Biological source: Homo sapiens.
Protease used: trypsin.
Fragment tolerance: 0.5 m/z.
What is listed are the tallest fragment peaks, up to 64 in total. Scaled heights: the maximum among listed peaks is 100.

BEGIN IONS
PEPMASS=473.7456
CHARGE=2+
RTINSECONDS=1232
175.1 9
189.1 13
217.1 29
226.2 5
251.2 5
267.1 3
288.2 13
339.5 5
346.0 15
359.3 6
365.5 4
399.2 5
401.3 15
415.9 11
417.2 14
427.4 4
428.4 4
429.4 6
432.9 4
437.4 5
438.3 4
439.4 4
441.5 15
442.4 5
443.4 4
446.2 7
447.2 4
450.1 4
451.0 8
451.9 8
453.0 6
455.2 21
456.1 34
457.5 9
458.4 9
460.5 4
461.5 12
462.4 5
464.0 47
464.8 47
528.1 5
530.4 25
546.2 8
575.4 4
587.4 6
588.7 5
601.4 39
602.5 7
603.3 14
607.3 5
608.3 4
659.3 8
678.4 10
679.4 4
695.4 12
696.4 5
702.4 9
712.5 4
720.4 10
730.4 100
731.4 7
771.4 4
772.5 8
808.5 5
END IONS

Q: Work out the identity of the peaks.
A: 175.1 [y1 +R] | 288.2 [y2 +I] | 401.3 [y3 +L] | 530.4 [y4 +E] | 601.4 [y5 +A] | 730.4 [y6 +E] | 217.1 [b2 +DT] | 346.0 [b3 +E] | 417.2 [b4 +A] | 546.2 [b5 +E] | 659.3 [b6 +L] | 772.5 [b7 +I] | 712.5 [y6-H2O] | 399.2 [b4-H2O] | 528.1 [b5-H2O] | 189.1 [a2] | 602.5 [y5 iso1] | 731.4 [y6 iso1]

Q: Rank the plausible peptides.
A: DTEAELIR
Conf.: 99%

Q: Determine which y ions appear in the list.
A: y1, y2, y3, y4, y5 and y6.